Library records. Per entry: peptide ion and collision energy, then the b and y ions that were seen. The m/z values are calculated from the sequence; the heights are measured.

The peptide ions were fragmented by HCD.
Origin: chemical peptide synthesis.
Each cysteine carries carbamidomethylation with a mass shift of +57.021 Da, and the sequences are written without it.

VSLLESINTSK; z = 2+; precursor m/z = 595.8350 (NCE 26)
• [147.113,16] y1
• [187.108,42] b2
• [234.145,6] y2
• [300.192,32] b3
• [335.193,7] y3
• [413.276,10] b4
• [446.243,7] y8++
• [449.235,15] y4
• [502.785,20] y9++
• [542.318,5] b5
• [546.301,9] y10++
• [562.320,12] y5
• [629.350,4] b6
• [649.352,52] y6
• [778.394,100] y7
• [891.478,64] y8
• [1004.562,29] y9
• [1091.594,21] y10

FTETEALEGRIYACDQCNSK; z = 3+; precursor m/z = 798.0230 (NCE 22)
• [249.123,49] b2
• [479.214,12] b4
• [567.775,13] b10++
• [608.256,13] b5
• [624.317,19] b11++
• [636.277,7] y5
• [705.849,16] b12++
• [736.324,66] y12++
• [741.367,10] b13++
• [800.846,60] y13++
• [857.388,55] y14++
• [892.906,72] y15++
• [911.335,15] y7
• [921.420,9] b8
• [957.428,50] y16++
• [982.372,15] y8
• [1007.951,57] y17++
• [1072.473,100] y18++
• [1122.997,19] y19++
• [1123.478,20] b19++
• [1145.435,13] y9

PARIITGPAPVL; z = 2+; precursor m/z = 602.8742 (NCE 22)
• [132.102,1] y1
• [169.097,1] b2
• [231.170,1] y2
• [325.198,1] b3
• [328.223,76] y3
• [399.260,2] y4
• [403.748,1] b8++
• [438.282,1] b4
• [439.266,17] b9++
• [487.793,49] b10++
• [496.313,3] y5
• [537.327,92] b11++
• [551.366,10] b5
• [553.334,8] y6
• [554.348,2] y11++
• [652.414,11] b6
• [654.382,7] y7
• [709.436,5] b7
• [767.466,1] y8
• [806.488,1] b8
• [877.525,100] b9
• [880.550,1] y9
• [1036.651,1] y10
• [1073.647,2] b11
• [1107.688,1] y11

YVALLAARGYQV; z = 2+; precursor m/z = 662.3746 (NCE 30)
• [246.145,9] y2
• [263.139,88] b2
• [334.176,98] b3
• [409.208,1] y3
• [429.763,1] b8++
• [439.248,2] y8++
• [447.260,26] b4
• [458.274,1] b9++
• [466.230,1] y4
• [560.344,5] b5
• [603.835,1] b11++
• [622.331,11] y5
• [631.381,2] b6
• [693.368,35] y6
• [702.419,1] b7
• [764.405,98] y7
• [858.520,9] b8
• [877.489,91] y8
• [915.541,4] b9
• [990.573,37] y9
• [1061.610,100] y10
• [1078.604,17] b10
• [1160.679,4] y11
• [1206.663,3] b11

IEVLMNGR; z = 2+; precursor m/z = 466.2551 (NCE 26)
• [175.119,1] y1
• [232.140,2] y2
• [239.116,1] y4++
• [243.134,75] b2
• [295.658,1] y5++
• [342.202,18] b3
• [345.192,3] y6++
• [346.183,8] y3
• [409.713,1] y7++
• [455.286,2] b4
• [477.224,33] y4
• [586.327,1] b5
• [590.308,49] y5
• [689.376,100] y6
• [818.419,25] y7

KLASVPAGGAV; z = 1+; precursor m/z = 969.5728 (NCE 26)
• [471.256,100] y6
• [499.324,72] b5
• [570.325,7] y7
• [596.377,5] b6
• [657.357,3] y8
• [667.414,10] b7
• [724.435,8] b8
• [728.394,4] y9
• [781.457,8] b9
• [852.494,21] b10

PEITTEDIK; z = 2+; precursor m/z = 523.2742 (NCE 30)
• [147.113,30] y1
• [227.103,100] b2
• [260.197,57] y2
• [340.187,25] b3
• [375.224,7] y3
• [441.234,7] b4
• [504.266,5] y4
• [605.314,16] y5
• [671.325,3] b6
• [706.362,51] y6
• [786.352,26] b7
• [819.446,79] y7
• [899.436,3] b8
• [948.488,41] y8

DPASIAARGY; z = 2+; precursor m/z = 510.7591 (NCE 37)
• [182.081,2] y1
• [213.087,50] b2
• [239.103,2] y2
• [284.124,31] b3
• [371.156,12] b4
• [395.204,5] y3
• [420.222,1] b9++
• [453.246,2] y9++
• [466.241,22] y4
• [484.240,2] b5
• [537.278,84] y5
• [555.277,1] b6
• [650.362,48] y6
• [737.394,100] y7
• [808.431,58] y8
• [905.484,1] y9

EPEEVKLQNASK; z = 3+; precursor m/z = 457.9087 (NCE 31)
• [147.113,100] y1
• [227.103,12] b2
• [234.145,33] y2
• [305.182,12] y3
• [394.735,87] y7++
• [419.225,36] y4
• [444.269,54] y8++
• [508.790,20] y9++
• [534.272,11] b9++
• [547.283,46] y5
• [573.312,49] y10++
• [621.838,11] y11++
• [660.367,61] y6
• [788.462,16] y7

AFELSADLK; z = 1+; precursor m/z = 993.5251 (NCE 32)
• [147.113,30] y1
• [219.113,57] b2
• [260.197,73] y2
• [348.155,100] b3
• [375.224,69] y3
• [446.261,60] y4
• [461.239,50] b4
• [533.293,64] y5
• [548.271,21] b5
• [646.377,23] y6
• [734.336,36] b7

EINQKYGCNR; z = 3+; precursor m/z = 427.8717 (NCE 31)
• [175.119,13] y1
• [225.100,3] y3++
• [243.134,2] b2
• [253.611,1] y4++
• [289.162,10] y2
• [335.142,4] y5++
• [399.190,19] y6++
• [449.193,16] y3
• [463.219,3] y7++
• [506.214,82] y4
• [520.241,21] y8++
• [576.783,3] y9++
• [669.277,100] y5
• [797.372,25] y6

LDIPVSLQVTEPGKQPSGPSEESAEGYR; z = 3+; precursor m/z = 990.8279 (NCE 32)
• [175.119,25] y1
• [229.118,32] b2
• [395.204,19] y3
• [439.255,7] b4
• [524.246,6] y4
• [538.324,6] b5
• [562.746,9] y10++
• [625.356,8] b6
• [682.315,18] y6
• [683.299,24] y13++
• [811.358,14] y7
• [888.413,90] y17++
• [940.401,6] y8
• [1003.458,19] y19++
• [1052.993,22] y20++
• [1117.022,19] y21++
• [1124.485,15] y10
• [1181.507,20] y11
• [1217.080,33] y23++
• [1266.614,13] y24++
• [1268.539,10] y12
• [1315.141,32] y25++
• [1365.592,100] y13
• [1493.650,15] y14
• [1775.819,20] y17